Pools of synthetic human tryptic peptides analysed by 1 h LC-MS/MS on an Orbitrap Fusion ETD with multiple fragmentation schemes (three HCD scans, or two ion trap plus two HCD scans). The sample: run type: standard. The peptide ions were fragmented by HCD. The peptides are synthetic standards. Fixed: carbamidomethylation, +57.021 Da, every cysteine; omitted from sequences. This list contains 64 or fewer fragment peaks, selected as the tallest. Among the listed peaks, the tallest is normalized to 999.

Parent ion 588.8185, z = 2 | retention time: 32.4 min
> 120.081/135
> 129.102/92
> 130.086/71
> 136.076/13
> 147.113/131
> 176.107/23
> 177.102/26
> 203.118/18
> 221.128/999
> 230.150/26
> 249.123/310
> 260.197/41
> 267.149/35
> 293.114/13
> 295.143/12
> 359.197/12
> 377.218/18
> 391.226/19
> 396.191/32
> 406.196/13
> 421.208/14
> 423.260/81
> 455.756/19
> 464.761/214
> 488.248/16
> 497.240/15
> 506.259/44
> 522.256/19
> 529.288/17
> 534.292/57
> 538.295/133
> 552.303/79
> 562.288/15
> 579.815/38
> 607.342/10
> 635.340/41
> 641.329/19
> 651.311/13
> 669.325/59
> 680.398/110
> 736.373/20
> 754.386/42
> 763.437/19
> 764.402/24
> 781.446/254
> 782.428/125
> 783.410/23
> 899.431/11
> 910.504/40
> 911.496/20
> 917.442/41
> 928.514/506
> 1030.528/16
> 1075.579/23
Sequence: TFFTKEYLK
Est. probability: 99%
Runners-up: none
Modified residues: none
Monoisotopic mass: 1175.6227 Da
Share of listed intensity explained: 89%
Cleavages seen: 8 of 8
Precursor neutral mass: 1175.622 Da
Residues whose order the peaks leave open: none
Interpreted peaks:
- Imm-F, 120.081
- y1-H2O+, 129.102
- y1-NH3+, 130.086
- Imm-Y, 136.076
- y1+, 147.113
- a2+, 221.128
- int. TK, 230.150
- b2+, 249.123
- y2+, 260.197
- int. FF-CO, 267.149
- int. EY, 293.114
- int. FF, 295.143
- int. FTK, 377.218
- y6++, 391.226
- b3+, 396.191
- int. EYL, 406.196
- int. KEY, 421.208
- y3+, 423.260
- y7-H2O++, 455.756
- y7++, 464.761
- b4+, 497.240
- int. FTKE, 506.259
- int. TKEY, 522.256
- y8-H2O++, 529.288
- y4-H2O+, 534.292
- y8++, 538.295
- y4+, 552.303
- p-H2O++, 579.815
- y5+, 680.398
- b6-H2O+, 736.373
- y6-H2O+, 763.437
- y6+, 781.446
- b7-H2O+, 899.431
- y7-H2O+, 910.504
- y7-NH3+, 911.496
- b7+, 917.442
- y7+, 928.514
- b8+, 1030.528
- y8+, 1075.579